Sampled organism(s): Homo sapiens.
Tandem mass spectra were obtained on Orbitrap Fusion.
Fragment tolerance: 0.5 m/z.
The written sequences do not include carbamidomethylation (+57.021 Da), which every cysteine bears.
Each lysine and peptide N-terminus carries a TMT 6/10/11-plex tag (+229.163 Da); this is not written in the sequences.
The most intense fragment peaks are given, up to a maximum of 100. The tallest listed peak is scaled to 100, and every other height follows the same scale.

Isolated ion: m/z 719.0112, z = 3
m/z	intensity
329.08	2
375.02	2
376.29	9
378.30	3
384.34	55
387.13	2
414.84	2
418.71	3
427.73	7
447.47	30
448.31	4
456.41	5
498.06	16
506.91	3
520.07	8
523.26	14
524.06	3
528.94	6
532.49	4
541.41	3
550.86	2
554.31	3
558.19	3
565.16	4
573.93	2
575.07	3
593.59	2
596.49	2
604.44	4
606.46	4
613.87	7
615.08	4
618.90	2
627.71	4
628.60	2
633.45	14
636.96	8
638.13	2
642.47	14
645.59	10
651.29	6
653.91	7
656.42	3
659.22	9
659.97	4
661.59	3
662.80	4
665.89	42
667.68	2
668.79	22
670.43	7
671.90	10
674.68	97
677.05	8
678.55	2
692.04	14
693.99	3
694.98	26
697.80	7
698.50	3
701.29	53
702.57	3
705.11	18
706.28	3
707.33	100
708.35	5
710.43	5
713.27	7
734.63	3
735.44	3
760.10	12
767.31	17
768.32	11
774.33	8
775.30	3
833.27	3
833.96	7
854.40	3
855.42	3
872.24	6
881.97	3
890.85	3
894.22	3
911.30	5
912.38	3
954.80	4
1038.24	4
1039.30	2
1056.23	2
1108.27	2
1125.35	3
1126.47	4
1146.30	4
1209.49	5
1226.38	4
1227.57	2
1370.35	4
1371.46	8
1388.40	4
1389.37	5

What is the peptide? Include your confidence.
#1 VQM[+15.9949]TS[+79.9663]PSSTGSPM[+15.9949]FK [fairly high, 95%]

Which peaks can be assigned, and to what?
329.08 is b1, 376.29 is y1, 384.34 is y4++, 498.06 is y7-H2O++ or y7-NH3++, 506.91 is y7++, 520.07 is b7-H2O++ or b7-NH3++, 523.26 is y2, 633.45 is y10-H2O++, 642.47 is y10++ or b10-H2O++, 645.59 is b11-H3PO4++, 670.43 is y3, 677.05 is y11-H3PO4++, 694.98 is b11++, 705.11 is b4, 706.28 is b4 isotope, 767.31 is y4, 774.33 is b5-H3PO4, 775.30 is b5-H3PO4 isotope, 854.40 is y5, 872.24 is b5, 911.30 is y6, 912.38 is y6 isotope, 1371.46 is b11-NH3, 1388.40 is b11